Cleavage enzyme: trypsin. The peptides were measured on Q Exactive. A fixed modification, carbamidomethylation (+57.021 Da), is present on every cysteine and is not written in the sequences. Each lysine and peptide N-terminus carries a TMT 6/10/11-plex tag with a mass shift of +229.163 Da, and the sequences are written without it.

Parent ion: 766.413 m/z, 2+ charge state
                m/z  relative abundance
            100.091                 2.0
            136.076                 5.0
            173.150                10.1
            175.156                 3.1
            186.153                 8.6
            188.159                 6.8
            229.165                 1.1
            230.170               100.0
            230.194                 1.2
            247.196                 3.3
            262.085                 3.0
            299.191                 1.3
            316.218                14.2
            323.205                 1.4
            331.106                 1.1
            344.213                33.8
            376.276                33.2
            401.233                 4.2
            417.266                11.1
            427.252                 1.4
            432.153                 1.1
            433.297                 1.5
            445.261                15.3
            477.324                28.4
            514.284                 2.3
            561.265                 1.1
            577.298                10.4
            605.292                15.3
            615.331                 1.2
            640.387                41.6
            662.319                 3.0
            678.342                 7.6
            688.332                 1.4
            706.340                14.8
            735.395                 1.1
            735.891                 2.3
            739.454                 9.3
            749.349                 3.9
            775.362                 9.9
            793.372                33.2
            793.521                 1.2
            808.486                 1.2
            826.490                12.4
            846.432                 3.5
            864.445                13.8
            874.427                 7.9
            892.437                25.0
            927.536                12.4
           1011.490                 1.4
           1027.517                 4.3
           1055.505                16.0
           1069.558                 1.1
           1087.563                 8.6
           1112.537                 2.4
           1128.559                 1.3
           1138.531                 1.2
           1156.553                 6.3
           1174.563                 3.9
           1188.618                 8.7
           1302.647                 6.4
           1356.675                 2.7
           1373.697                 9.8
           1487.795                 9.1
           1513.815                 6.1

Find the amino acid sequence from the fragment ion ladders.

The precursor appears at m/z 766.413 with charge 2+; its neutral mass is 1530.811 Da.

The y series goes from the C-terminus, and its starting value is water plus a proton (19.018):
y1 376.276: +357.258 = K(+229.16)
y2 477.324: +101.048 = T
y3 640.387: +163.063 = Y
y4 739.454: +99.067 = V
y5 826.490: +87.036 = S
y6 927.536: +101.046 = T
y7 1087.563: +160.027 = C(+57.02)
y8 1188.618: +101.055 = T
From the last y ion to the intact peptide (MH+): 343.20 = N with the terminal +229.16

b series, N-terminal residue first, counted from a proton (1.007):
b1 344.213: +343.206 = N with the terminal +229.16
b2 445.261: +101.048 = T
b3 605.292: +160.031 = C(+57.02)
b4 706.340: +101.048 = T
b5 793.372: +87.032 = S
b6 892.437: +99.065 = V
b7 1055.505: +163.068 = Y
b8 1156.553: +101.048 = T
Taking water and the last b ion from MH+ leaves 357.26 = K(+229.16)

So the match is NTCTSVYTK, and its mass works out to 1530.812 Da.

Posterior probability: 99%
Annotation: y1 (376.276), y2 (477.324), y3 (640.387), y4 (739.454), y5 (826.490), y6 (927.536), y7 (1087.563), y8 (1188.618), b1 (344.213), b2 (445.261), b3 (605.292), b4 (706.340), b5 (793.372), b6 (892.437), b7 (1055.505), b8 (1156.553), y7-H2O (1069.558), b2-H2O (427.252), b4-H2O (688.332), b5-H2O (775.362), b6-H2O (874.427), b8-H2O (1138.531), a1 (316.218), a2 (417.266), a3 (577.298), a4 (678.342), a6 (864.445), a8 (1128.559), int(TC) (262.085), Y immonium (136.076), whole tag (230.170)